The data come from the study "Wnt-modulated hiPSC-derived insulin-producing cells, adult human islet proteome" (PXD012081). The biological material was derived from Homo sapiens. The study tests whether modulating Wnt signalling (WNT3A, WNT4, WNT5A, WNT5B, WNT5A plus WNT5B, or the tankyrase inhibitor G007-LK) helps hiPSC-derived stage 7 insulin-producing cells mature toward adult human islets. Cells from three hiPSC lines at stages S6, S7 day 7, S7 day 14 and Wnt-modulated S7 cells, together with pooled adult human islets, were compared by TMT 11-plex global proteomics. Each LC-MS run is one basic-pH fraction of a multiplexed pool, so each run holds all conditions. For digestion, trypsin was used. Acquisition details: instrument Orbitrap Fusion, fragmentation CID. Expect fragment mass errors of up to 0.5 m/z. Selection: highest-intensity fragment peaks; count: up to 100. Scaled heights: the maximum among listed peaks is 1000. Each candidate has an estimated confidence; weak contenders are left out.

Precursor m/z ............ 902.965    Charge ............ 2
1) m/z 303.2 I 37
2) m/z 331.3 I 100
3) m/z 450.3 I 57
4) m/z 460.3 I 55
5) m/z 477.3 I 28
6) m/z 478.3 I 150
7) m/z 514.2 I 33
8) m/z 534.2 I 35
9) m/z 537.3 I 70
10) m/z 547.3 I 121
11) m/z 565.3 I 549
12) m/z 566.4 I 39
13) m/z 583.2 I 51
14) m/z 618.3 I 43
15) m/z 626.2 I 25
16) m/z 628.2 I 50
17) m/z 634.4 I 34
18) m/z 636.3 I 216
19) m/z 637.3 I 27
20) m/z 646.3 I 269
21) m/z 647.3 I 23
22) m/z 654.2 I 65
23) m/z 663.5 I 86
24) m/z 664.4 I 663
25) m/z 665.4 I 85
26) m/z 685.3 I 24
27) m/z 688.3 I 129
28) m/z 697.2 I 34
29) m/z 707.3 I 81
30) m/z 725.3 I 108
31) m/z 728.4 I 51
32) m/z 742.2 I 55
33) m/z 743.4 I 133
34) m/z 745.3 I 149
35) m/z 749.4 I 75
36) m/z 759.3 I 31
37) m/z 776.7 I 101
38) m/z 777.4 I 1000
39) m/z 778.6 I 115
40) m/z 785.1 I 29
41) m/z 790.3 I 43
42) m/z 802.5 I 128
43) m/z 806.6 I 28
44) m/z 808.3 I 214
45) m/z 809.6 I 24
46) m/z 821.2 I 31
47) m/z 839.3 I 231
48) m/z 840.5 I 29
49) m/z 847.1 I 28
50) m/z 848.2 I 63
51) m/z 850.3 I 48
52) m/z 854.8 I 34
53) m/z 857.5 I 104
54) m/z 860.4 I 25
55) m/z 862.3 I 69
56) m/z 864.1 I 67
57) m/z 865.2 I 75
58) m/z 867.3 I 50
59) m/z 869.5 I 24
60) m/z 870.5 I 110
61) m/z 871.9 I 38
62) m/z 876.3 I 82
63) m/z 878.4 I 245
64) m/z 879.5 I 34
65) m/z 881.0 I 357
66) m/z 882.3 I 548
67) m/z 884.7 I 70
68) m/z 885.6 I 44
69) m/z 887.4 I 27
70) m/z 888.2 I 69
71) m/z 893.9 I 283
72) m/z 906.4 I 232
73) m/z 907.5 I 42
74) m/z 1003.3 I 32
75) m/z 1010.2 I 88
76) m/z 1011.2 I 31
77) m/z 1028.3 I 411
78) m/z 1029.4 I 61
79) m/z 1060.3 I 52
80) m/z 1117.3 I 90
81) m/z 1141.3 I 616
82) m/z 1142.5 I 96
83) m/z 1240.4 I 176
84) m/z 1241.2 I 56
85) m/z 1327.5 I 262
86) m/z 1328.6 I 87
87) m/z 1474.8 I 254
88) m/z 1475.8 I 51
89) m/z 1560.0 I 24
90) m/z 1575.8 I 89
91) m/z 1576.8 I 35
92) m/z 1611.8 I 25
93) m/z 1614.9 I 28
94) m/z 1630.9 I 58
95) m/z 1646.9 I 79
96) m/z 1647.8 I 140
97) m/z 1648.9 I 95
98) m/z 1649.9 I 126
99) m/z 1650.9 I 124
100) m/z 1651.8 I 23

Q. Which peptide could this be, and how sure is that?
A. {"[TMT6plex]-TFSVLEPGGPGGC[Carbamidomethyl]AAR": 0.99}

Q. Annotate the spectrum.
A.
ion	m/z
a1	303.2
b1	331.3
y4	477.3
b2	478.3
y5	534.2
a3	537.3
b3-H2O	547.3
b3	565.3
b3 M+1	566.4
a4	636.3
b4-H2O	646.3
b4-H2O M+1	647.3
b4	664.4
b4 M+1	665.4
y7	688.3
y8	745.3
a5	749.4
b5-H2O	759.3
b5	777.4
b5 M+1	778.6
y9	802.5
a6	878.4
y10-NH3	882.3
parent-H2O^2	893.9
b6	906.4
b6 M+1	907.5
y11	1028.3
y11 M+1	1029.4
b8	1060.3
y12	1141.3
y12 M+1	1142.5
y13	1240.4
y13 M+1	1241.2
y14	1327.5
y15	1474.8
y15 M+1	1475.8
b15	1630.9